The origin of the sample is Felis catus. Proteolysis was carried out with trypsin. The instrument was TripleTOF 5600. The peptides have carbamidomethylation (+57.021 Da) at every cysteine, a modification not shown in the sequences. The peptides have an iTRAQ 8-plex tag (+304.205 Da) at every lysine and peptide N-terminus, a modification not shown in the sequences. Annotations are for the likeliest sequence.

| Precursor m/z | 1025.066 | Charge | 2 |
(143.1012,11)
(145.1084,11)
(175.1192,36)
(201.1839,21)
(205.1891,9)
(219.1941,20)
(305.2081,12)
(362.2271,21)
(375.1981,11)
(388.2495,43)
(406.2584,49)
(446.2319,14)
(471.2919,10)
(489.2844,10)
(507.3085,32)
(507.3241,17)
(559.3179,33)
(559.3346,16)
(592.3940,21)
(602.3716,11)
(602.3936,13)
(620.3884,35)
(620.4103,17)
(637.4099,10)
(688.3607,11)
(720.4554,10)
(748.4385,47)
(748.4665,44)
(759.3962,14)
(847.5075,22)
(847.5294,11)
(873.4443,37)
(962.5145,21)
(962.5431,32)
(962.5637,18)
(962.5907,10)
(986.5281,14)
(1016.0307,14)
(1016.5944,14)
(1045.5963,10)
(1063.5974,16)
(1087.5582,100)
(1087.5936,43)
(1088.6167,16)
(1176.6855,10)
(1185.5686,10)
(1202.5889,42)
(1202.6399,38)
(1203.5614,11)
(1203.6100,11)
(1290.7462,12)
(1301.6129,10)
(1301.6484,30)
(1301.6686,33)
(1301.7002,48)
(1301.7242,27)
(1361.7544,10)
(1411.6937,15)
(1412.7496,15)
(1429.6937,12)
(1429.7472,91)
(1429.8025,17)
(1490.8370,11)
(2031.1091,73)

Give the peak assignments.
175.1192 -> y1, 375.1981 -> y3, 446.2319 -> y4, 559.3179 -> y5, 688.3607 -> y6, 759.3962 -> y7, 873.4443 -> y8, 986.5281 -> y9, 1087.5582 -> y10, 1202.5889 -> y11, 1301.6686 -> y12, 1429.7472 -> y13, 406.2584 -> b1, 507.3085 -> b2, 620.3884 -> b3, 748.4385 -> b4, 847.5294 -> b5, 962.5431 -> b6, 1063.5974 -> b7, 1176.6855 -> b8, 1290.7462 -> b9, 1361.7544 -> b10, 1185.5686 -> y11-NH3, 1411.6937 -> y13-H2O, 602.3716 -> b3-H2O, 1045.5963 -> b7-H2O, 592.3940 -> a3, 720.4554 -> a4

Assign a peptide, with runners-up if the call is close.
TTLQVDTLNAELAAER (high)